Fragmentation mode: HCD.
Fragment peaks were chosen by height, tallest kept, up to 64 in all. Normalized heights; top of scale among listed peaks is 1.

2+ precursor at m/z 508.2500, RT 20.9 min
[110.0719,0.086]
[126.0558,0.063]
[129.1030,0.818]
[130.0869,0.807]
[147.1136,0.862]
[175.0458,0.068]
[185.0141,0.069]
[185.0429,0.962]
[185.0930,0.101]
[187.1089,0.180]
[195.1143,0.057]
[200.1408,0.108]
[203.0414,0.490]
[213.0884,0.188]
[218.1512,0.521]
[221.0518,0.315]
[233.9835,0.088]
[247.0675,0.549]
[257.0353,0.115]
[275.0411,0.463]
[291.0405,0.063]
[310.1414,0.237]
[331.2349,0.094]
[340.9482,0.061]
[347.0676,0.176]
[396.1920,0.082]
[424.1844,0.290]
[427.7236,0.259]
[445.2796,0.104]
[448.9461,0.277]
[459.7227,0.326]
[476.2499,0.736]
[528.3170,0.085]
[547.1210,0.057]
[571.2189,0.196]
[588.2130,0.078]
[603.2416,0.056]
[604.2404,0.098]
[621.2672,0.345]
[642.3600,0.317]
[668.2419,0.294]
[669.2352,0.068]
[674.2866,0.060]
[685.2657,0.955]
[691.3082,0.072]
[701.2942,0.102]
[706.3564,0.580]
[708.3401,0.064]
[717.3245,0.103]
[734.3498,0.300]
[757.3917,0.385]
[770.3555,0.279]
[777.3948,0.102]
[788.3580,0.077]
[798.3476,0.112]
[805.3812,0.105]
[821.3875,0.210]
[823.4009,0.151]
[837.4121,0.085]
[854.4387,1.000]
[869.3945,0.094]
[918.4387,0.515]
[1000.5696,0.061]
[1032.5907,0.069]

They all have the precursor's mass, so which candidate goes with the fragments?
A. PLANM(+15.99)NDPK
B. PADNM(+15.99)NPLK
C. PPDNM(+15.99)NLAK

The answer is PPDNM(+15.99)NLAK, option C. Ion types: b and y; matched: 4 for A, 4 for B and 15 for C.

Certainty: very strong, 99%
Fragment matches:
m/z 147.1136: y1
m/z 218.1512: y2
m/z 331.2349: y3
m/z 445.2796: y4
m/z 706.3564: y6
m/z 821.3875: y7
m/z 918.4387: y8
m/z 459.7227: y8^2
m/z 195.1143: b2
m/z 310.1414: b3
m/z 424.1844: b4
m/z 571.2189: b5
m/z 685.2657: b6
m/z 798.3476: b7
m/z 869.3945: b8
m/z 129.1030: y1-H2O
m/z 130.0869: y1-NH3
m/z 200.1408: y2-H2O
m/z 528.3170: y5-CH4SO
m/z 642.3600: y6-CH4SO
m/z 757.3917: y7-CH4SO
m/z 854.4387: y8-CH4SO
m/z 427.7236: y8-CH4SO^2
m/z 621.2672: b6-CH4SO
m/z 668.2419: b6-NH3
m/z 734.3498: b7-CH4SO
m/z 396.1920: a4
m/z 770.3555: a7
m/z 476.2499: precursor-CH4SO^2
m/z 588.2130: internal PDNM(+15.99)N
m/z 701.2942: internal PDNM(+15.99)NL